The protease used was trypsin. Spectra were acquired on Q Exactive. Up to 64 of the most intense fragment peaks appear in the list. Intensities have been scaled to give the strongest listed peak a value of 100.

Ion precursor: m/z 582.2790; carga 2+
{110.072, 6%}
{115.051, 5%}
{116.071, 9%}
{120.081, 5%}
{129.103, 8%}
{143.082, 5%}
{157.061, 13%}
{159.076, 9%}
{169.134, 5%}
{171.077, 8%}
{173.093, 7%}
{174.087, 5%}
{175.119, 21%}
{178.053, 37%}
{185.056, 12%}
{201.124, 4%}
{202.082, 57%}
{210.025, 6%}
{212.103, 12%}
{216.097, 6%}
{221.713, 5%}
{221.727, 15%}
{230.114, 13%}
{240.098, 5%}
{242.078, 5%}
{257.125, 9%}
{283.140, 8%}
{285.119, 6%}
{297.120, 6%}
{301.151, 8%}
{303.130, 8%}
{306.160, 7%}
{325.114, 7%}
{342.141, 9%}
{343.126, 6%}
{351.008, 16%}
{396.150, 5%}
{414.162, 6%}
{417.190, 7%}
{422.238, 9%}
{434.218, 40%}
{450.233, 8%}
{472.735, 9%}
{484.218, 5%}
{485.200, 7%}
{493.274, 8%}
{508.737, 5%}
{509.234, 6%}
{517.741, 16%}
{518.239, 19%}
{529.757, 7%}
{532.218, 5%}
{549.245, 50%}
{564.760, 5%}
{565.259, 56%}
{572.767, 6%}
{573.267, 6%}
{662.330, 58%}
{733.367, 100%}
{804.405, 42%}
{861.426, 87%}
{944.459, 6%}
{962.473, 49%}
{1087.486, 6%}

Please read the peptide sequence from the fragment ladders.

The precursor's neutral mass is 1162.543 Da, given m/z 582.2790 and charge 2+.

From a start of water plus a proton (19.018), the y ions read from the C-terminal end:
y1 175.119: +156.101 = R
y2 306.160: +131.041 = M
y3 434.218: +128.058 = Q
y4 549.245: +115.027 = D
y5 662.330: +113.085 = L/I
y6 733.367: +71.037 = A
y7 804.405: +71.038 = A
y8 861.426: +57.021 = G
y9 962.473: +101.047 = T
From the last y ion up to MH+: 201.08 = possibly N + S (order not shown)

We read the b series from the N-terminus, starting from a proton (1.007):
b2 202.082: +201.075 = possibly N + S (order not shown)
b3 303.130: +101.048 = T

Together the steps give <201.075>TGAALDQMR, with each open stretch written as its mass. L is written for L/I.

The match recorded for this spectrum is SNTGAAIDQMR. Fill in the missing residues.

SN accounts for the 201.075 gap (calc. 201.075).
The peptide's calculated mass is 1162.540 Da.

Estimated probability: 0.99
What each peak is: AA internal = 143.082, TG internal = 159.076, a2 = 174.087, y1 = 175.119, b2-17 = 185.056, b2 = 202.082, TGA-18 internal = 212.103, NT internal = 216.097, TGA internal = 230.114, b3-18 = 285.119, TGAA internal = 301.151, b3 = 303.130, y2 = 306.160, b4-18 = 342.141, b4-17 = 343.126, b5-17 = 414.162, y3-17 = 417.190, y3 = 434.218, y9-18^2 = 472.735, b6-18 = 484.218, b6-17 = 485.200, y10-18^2 = 529.757, y4-17 = 532.218, y4 = 549.245, prec-18^2 = 573.267, y5 = 662.330, y6 = 733.367, y7 = 804.405, y8 = 861.426, y9-18 = 944.459, y9 = 962.473